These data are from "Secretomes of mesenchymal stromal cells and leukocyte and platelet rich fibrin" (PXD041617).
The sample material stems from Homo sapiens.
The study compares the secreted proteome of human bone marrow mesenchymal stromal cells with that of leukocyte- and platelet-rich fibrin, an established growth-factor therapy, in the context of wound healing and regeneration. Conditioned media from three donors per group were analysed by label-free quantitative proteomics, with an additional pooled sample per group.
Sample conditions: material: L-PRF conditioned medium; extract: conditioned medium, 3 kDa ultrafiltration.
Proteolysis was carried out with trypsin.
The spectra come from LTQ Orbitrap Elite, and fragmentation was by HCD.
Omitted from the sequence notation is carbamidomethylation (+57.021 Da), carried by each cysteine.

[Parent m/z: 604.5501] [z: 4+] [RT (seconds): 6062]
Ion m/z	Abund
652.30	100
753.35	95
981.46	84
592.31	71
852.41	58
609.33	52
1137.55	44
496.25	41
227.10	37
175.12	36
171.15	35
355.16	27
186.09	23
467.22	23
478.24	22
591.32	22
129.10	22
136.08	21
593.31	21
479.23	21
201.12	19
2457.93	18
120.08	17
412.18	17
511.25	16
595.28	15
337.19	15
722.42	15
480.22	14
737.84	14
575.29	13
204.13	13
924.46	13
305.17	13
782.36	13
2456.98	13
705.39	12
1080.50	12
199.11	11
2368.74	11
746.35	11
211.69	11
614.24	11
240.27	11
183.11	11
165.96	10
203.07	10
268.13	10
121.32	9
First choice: QGPVNLLSDPEQGVEVTGQYER
Reliability: near certain, 99%
Runners-up: none
PTMs: none
Error: -0.0 ppm
Matched intensity: 75%
Backbone bonds with an ion: 13 of 21
Order not fixed by the main ion series: Q1-G2, P3-N5, S8-D9, P10-Q12, G13-V14, Y20-E21
Assignments: 175.12 = y(1); 467.22 = y(3); 595.28 = y(4); 652.30 = y(5); 753.35 = y(6); 852.41 = y(7); 981.46 = y(8); 1137.55 = y(10); 746.35 = y(13)^2; 186.09 = b(2); 496.25 = b(5); 609.33 = b(6); 722.42 = b(7); 737.84 = y(13)-17^2; 478.24 = b(5)-18; 479.23 = b(5)-17; 591.32 = b(6)-18; 592.31 = b(6)-17; 705.39 = b(7)-17; 183.11 = internal LS-18; 199.11 = internal PE-28; 201.12 = internal LS; 203.07 = internal SD; 227.10 = internal PE; 355.16 = internal PEQ; 412.18 = internal PEQG; 511.25 = internal PEQGV; 136.08 = imm. Y